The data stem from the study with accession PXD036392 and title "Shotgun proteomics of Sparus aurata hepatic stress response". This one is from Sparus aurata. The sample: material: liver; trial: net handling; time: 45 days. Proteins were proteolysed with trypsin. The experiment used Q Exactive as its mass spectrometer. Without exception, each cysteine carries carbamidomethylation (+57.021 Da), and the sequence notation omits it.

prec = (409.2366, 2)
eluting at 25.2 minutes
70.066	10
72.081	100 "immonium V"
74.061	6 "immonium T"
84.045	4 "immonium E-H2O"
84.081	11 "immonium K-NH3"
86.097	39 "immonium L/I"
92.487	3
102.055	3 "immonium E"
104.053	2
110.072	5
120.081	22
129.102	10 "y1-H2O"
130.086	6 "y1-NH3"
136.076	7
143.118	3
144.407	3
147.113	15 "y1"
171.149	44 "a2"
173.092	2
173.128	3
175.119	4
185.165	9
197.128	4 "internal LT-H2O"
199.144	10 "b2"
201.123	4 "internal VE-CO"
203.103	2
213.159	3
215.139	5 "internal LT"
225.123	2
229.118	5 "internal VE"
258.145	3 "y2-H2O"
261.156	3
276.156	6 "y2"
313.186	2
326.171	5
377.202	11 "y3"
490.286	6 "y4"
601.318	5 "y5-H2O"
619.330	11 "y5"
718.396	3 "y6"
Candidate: VVELTEK
Reliability: confident
Could also be: none
PTMs: none
Monoisotopic mass: 816.4593 Da
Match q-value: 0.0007